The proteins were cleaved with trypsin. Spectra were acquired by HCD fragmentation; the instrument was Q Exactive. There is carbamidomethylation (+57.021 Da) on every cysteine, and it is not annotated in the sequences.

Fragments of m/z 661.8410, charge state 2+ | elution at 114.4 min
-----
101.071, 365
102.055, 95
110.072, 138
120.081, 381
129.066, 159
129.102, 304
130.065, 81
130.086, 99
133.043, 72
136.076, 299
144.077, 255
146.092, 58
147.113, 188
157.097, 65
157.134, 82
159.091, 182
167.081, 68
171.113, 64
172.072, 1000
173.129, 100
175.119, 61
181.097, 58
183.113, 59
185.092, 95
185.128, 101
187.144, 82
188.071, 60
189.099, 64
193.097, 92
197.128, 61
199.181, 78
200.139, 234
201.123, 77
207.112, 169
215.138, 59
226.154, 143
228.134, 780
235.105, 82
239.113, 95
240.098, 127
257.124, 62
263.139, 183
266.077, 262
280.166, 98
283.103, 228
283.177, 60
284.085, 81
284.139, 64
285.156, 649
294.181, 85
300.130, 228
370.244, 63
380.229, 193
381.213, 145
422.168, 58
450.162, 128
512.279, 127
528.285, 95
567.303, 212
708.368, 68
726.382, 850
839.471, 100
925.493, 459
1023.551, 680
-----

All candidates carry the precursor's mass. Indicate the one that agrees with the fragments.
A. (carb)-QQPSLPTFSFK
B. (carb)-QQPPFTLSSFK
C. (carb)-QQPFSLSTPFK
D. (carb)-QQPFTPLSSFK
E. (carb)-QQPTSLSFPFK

A; (carb)-QQPSLPTFSFK. Looking at matched b and y ions, we get 10 for A, 7 for B, 6 for C, 7 for D and 6 for E.

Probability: 0.90
Ions assigned:
147.113  y1+ +K
294.181  y2+ +F
381.213  y3+ +S
528.285  y4+ +F
726.382  y6+ +PT
839.471  y7+ +L
1023.551  y9+ +PS
512.279  y9++
172.072  b1+ +(carb)-Q
300.130  b2+ +Q
129.102  y1-H2O+
130.086  y1-NH3+
708.368  y6-H2O+
567.303  y10-H2O++
283.103  b2-NH3+
144.077  a1+
157.097  internal-PS-CO
167.081  internal-PS-H2O
173.129  internal-SL-CO
183.113  internal-SL-H2O
185.092  internal-PS
201.123  internal-SL
101.071  imm. Q
120.081  imm. F